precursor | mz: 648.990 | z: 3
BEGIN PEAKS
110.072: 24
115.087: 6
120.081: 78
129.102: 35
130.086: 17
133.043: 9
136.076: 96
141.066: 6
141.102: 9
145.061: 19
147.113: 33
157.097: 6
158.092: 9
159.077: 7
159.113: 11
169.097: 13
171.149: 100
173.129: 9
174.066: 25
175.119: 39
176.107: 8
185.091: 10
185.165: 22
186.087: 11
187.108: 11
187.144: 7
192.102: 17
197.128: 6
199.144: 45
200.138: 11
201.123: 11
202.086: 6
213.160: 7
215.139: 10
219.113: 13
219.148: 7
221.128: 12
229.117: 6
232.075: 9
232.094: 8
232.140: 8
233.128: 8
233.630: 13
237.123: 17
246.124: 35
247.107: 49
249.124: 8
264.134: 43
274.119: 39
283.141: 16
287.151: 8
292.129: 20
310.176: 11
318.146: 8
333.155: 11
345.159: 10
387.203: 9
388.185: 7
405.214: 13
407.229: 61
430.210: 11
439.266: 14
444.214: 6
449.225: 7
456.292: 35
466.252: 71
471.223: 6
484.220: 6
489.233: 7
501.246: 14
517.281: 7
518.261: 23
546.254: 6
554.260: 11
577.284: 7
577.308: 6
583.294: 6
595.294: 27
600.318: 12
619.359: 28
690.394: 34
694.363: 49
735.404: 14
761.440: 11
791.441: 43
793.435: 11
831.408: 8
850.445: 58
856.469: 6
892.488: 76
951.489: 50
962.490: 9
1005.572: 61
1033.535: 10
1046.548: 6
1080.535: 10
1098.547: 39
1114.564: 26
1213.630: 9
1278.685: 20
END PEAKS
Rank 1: SGSPANFAVYTGVVEPHGR 0.99
Elemental formula: C86H129N25O27
Monoisotopic mass: 1943.9490 Da
Matched intensity: 28%
Residues whose order the peaks leave open: S1-G2, P4-A8, Y10-G12, P16-H17
Identified fragments: 175.12 is y1, 232.14 is y2, 466.25 is y4, 233.63 is y4^2, 595.29 is y5, 694.36 is y6, 793.44 is y7, 1114.56 is y10, 1213.63 is y11, 145.06 is b2, 232.09 is b3, 158.09 is y1-NH3, 449.23 is y4-NH3, 577.28 is y5-H2O, 283.14 is internal-PAN, 333.16 is internal-ANF, 430.21 is internal-PANF, 501.25 is internal-PANFA, 600.32 is internal-PANFAV, 110.07 is immonium H, 120.08 is immonium F, 136.08 is immonium Y

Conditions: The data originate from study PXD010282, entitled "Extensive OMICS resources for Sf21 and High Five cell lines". Species in the dataset: Spodoptera frugiperda and Trichoplusia ni. Experimental condition: strain: Sf21; material: cells; extract: tryptic peptides, high pH reversed-phase prefractionated; method: MaxQuant Andromeda peak list, HCD FTMS. The digest was prepared with trypsin. Fragment peaks have been charge-reduced to 1+ wherever their charge could be determined.